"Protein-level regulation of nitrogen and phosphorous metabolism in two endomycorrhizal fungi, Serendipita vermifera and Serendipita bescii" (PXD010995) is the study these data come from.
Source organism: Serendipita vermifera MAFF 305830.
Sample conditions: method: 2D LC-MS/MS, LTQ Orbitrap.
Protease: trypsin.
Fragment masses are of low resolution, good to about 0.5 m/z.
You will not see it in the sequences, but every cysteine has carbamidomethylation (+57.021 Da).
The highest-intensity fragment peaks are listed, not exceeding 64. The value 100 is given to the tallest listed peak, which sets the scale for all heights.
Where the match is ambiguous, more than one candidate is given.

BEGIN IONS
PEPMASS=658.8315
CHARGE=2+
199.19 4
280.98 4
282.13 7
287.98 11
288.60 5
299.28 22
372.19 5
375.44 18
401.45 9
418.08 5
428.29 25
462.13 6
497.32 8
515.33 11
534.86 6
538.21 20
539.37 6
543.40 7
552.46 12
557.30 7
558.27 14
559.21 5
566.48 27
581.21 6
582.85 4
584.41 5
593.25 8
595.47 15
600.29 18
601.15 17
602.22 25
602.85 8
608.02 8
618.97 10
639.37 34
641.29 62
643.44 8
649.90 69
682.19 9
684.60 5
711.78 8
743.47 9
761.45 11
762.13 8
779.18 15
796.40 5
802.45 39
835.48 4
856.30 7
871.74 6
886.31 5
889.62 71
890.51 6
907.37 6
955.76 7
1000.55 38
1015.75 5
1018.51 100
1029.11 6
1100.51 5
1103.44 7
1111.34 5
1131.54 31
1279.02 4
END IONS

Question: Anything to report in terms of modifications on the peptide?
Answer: Nope.

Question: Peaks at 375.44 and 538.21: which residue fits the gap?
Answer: The observed gap, 162.77, agrees with the residue mass of tyrosine (Y), 163.06.

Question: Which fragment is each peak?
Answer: 287.98 [y(2)], 375.44 [y(3)], 538.21 [y(4)], 639.37 [y(5)], 802.45 [y(6)], 889.62 [y(7)], 1018.51 [y(8)], 1131.54 [y(9)], 566.48 [y(9)++], 602.22 [y(10)++], 299.28 [b(3)], 428.29 [b(4)], 515.33 [b(5)], 779.18 [b(7)], 282.13 [b(3)-NH3], 497.32 [b(5)-H2O], 761.45 [b(7)-H2O], 649.90 [p-H2O++], 539.37 [y(4) isotope], 890.51 [y(7) isotope]

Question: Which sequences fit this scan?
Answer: NALESYTYSLR - 99%

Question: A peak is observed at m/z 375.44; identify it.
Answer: The identity of the m/z 375.44 peak is y(3): the last 3 residues (SLR), charge 1+.

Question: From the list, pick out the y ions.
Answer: y2, y3, y4, y5, y6, y7, y8, y9 and y10.

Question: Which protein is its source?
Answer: Transcriptional coregulator SSA1 (M408DRAFT_14736, A0A0C2X286), residues 538 to 548.

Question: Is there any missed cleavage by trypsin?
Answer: Missed sites: 0.